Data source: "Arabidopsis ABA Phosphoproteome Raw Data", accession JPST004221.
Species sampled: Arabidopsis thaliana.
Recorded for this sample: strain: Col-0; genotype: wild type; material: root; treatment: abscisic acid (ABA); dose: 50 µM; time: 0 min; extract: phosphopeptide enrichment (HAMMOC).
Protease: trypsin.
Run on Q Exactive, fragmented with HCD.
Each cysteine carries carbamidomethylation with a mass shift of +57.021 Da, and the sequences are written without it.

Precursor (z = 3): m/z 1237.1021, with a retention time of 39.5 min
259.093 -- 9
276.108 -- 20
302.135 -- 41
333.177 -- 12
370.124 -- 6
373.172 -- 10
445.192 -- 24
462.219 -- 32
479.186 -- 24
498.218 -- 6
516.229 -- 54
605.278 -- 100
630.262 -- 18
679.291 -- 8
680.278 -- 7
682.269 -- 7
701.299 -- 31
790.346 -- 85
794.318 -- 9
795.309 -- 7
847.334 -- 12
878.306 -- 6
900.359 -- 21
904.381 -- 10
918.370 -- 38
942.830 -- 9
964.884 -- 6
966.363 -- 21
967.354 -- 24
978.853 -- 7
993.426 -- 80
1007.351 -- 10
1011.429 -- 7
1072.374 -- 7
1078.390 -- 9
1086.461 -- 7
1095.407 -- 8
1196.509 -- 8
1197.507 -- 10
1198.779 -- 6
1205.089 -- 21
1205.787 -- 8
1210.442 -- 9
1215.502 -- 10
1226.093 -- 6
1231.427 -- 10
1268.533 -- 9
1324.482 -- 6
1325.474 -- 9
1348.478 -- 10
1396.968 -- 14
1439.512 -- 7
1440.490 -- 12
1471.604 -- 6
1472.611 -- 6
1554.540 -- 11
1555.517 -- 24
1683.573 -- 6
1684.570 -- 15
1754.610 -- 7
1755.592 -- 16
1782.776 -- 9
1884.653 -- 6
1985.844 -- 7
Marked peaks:
ion	m/z
y6	679.291
y7	794.318
y9	966.363
y10	1095.407
y12	1324.482
y13	1439.512
y14	1554.540
y15	1683.573
y16	1754.610
b2	259.093
b7	847.334
b8	918.370
b10	1086.461
b11	1215.502
b19^2	1078.390
b3-H2O	370.124
b8-H2O	900.359
b18-H3PO4^2	964.884
parent-NH3^3	1231.427
Putative peptide: EEEESKDAPAES(+79.97)DAEEEAEDDDNEGDDSDNESK (0.90)
Elemental formula: C138H206N37O81P; Explained intensity: 20%; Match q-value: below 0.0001; Measured neutral mass: 3708.284 Da